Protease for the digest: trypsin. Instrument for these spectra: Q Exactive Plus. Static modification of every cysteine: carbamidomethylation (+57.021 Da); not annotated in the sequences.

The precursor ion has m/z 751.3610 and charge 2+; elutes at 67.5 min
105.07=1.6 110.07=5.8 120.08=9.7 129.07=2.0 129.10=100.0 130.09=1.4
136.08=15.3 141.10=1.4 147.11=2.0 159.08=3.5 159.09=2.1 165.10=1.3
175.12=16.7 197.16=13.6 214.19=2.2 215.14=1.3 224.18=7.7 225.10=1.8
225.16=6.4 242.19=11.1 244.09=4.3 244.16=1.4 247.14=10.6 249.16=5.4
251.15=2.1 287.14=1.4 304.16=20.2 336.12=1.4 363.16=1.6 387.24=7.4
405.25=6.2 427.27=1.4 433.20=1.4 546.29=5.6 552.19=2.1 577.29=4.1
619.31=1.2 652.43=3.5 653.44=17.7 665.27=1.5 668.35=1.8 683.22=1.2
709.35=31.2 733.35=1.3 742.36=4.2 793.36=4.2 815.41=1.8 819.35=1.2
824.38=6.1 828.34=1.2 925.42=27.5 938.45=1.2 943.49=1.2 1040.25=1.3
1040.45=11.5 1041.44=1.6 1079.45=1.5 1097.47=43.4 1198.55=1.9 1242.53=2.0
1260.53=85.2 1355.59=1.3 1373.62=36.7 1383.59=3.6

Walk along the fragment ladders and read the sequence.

Precursor record: m/z 751.3610 | charge 2+ | neutral mass 1500.707 Da.

y series, read from the C-terminus, starting from water plus a proton (19.018):
y1 175.12: +156.10 = R
y2 304.16: +129.04 = E
y3 433.20: +129.04 = E
y4 546.29: +113.09 = L/I
y5 709.35: +163.06 = Y
y6 824.38: +115.03 = D
y7 925.42: +101.04 = T
y8 1040.45: +115.03 = D
y9 1097.47: +57.02 = G
y10 1260.53: +163.06 = Y
y11 1373.62: +113.09 = L/I
Last y ion to MH+: 128.09 = K

We read the b series from the N-terminus, starting from a proton (1.007):
b2 242.19: +241.18 = possibly K + L/I (order not shown)
b3 405.25: +163.06 = Y
b5 577.29: +172.04 = possibly D + G (order not shown)
b7 793.36: +216.07 = possibly D + T, or E + S (order not shown)
b 1198.55: +405.19 = an unassigned stretch
Difference between MH+ less water and the last b ion: 285.15 = possibly E + R, or V + W (order not shown)

The peptide in the match is KLYGDTDYLEER, at 1500.710 Da by calculation. The mass differences alone cannot distinguish L from I.

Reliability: 99%
Peak labels:
| m/z | ion |
|---|---|
| 136.08 | imm Y |
| 175.12 | y(1) |
| 214.19 | a(2) |
| 224.18 | b(2)-H2O |
| 225.16 | b(2)-NH3 |
| 242.19 | b(2) |
| 287.14 | y(2)-NH3 |
| 304.16 | y(2) |
| 387.24 | b(3)-H2O |
| 405.25 | b(3) |
| 433.20 | y(3) |
| 546.29 | y(4) |
| 577.29 | b(5) |
| 709.35 | y(5) |
| 742.36 | p-H2O^2+ |
| 793.36 | b(7) |
| 824.38 | y(6) |
| 925.42 | y(7) |
| 1040.45 | y(8) |
| 1079.45 | y(9)-H2O |
| 1097.47 | y(9) |
| 1198.55 | b(10) |
| 1242.53 | y(10)-H2O |
| 1260.53 | y(10) |
| 1373.62 | y(11) |